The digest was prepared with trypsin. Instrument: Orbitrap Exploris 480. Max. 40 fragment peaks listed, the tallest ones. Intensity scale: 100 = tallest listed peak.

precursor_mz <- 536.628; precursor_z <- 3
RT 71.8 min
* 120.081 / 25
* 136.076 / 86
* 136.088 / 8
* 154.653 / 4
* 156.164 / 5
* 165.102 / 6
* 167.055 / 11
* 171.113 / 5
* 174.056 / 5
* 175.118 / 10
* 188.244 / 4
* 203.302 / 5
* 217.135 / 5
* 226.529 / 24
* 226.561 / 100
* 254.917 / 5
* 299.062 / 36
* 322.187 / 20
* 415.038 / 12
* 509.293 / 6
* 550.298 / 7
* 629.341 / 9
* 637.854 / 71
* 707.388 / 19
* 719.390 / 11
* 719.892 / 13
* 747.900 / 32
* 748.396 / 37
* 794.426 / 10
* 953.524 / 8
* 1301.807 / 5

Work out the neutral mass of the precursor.
A neutral mass of 1606.862 Da follows from (m/z − 1.00728) × 3.

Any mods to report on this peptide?
Negative.

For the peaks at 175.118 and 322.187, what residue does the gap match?
The separation is 147.069, consistent with phenylalanine (F) at residue mass 147.068.

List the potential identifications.
1) LGYPNRLPFVEFR (very strong)

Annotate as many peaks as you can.
imm F	120.081
imm Y	136.076
b2	171.113
y1	175.118
y2	322.187
y4	550.298
y10-NH3++	629.341
y10++	637.854
y11++	719.390
y11++ iso1	719.892
y12++	747.900
y12++ iso1	748.396
y6	794.426

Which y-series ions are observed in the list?
y1, y2, y4, y6, y10, y11 and y12.

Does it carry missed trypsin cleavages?
The chain stayed uncut after R6, which makes 1.